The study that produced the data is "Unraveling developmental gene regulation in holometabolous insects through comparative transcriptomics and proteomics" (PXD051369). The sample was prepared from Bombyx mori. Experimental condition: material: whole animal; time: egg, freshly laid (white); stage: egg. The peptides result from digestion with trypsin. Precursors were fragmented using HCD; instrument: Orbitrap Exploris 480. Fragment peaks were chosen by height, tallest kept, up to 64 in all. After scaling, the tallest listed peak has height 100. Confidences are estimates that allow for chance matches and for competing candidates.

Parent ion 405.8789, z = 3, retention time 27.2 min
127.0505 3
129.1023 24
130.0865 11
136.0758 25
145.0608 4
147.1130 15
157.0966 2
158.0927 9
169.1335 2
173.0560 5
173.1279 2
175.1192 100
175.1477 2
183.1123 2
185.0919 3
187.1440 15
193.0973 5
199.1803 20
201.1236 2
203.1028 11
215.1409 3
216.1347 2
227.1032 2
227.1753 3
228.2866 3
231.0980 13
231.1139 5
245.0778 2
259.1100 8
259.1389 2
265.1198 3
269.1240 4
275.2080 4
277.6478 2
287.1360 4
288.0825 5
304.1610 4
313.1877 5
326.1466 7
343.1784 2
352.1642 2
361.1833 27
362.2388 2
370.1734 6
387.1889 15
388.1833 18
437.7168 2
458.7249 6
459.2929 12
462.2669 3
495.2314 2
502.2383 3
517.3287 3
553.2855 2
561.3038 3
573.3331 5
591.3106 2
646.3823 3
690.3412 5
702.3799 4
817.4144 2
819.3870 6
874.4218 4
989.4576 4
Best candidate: LIDGDENPSKK (confident, 99%)
Modified residues: none | Monoisotopic mass: 1214.6143 Da | Precursor mass error: +0.5 ppm | Matched intensity: 24% | Bond coverage: 9 of 10 | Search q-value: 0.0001 | Species: Bombyx mori | Observed mass: 1214.615 Da
Fragment ions:
127.0505 3 unknown
129.1023 24 y1-H2O+
130.0865 11 y1-NH3+
136.0758 25 unknown
145.0608 4 unknown
147.1130 15 y1+
157.0966 2 unknown
158.0927 9 unknown
169.1335 2 unknown
173.0560 5 unknown
173.1279 2 unknown
175.1192 100 unknown
175.1477 2 unknown
183.1123 2 unknown
185.0919 3 unknown
187.1440 15 unknown
193.0973 5 unknown
199.1803 20 a2+
201.1236 2 unknown
203.1028 11 unknown
215.1409 3 unknown
216.1347 2 unknown
227.1032 2 unknown
227.1753 3 b2+
228.2866 3 unknown
231.0980 13 unknown
231.1139 5 unknown
245.0778 2 unknown
259.1100 8 unknown
259.1389 2 unknown
265.1198 3 unknown
269.1240 4 unknown
275.2080 4 y2+
277.6478 2 unknown
287.1360 4 unknown
288.0825 5 unknown
304.1610 4 unknown
313.1877 5 unknown
326.1466 7 unknown
343.1784 2 y6-NH3++
352.1642 2 unknown
361.1833 27 unknown
362.2388 2 y3+
370.1734 6 unknown
387.1889 15 unknown
388.1833 18 unknown
437.7168 2 y8++
458.7249 6 unknown
459.2929 12 y4+
462.2669 3 unknown
495.2314 2 y9++
502.2383 3 unknown
517.3287 3 unknown
553.2855 2 unknown
561.3038 3 unknown
573.3331 5 y5+
591.3106 2 unknown
646.3823 3 unknown
690.3412 5 unknown
702.3799 4 y6+
817.4144 2 y7+
819.3870 6 unknown
874.4218 4 y8+
989.4576 4 y9+